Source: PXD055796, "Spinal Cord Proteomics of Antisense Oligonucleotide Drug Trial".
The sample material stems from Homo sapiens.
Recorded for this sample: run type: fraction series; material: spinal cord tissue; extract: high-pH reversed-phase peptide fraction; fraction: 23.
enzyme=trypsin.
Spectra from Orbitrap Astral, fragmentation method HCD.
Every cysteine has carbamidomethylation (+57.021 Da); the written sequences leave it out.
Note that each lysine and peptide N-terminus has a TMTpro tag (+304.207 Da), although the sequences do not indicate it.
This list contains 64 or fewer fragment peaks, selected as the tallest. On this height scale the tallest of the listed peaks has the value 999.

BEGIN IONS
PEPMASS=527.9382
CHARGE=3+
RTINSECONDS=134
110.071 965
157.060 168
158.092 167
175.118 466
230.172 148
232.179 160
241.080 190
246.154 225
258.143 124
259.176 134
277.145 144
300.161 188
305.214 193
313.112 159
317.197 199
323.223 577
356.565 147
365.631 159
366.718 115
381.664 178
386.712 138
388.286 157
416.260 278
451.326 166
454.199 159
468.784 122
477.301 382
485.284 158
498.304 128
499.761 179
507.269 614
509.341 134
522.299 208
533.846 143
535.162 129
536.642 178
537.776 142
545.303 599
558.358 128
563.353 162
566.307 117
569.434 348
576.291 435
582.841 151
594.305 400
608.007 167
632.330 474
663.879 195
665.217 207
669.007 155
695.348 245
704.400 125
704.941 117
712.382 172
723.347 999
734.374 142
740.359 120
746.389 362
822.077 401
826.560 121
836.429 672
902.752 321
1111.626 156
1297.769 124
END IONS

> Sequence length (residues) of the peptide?
A total of 12 residues.

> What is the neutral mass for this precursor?
Multiplying (m/z − 1.00728) by 3 gives a neutral mass of 1580.793 Da.

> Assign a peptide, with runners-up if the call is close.
1. SDSELNSEVAAR	99%

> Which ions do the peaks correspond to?
158.092  y1-NH3
175.118  y1
246.154  y2
305.214  tag ion
317.197  y3
416.260  y4
507.269  b2
545.303  y5
566.307  a3
576.291  b3-H2O
594.305  b3
632.330  y6
695.348  a4
723.347  b4
836.429  b5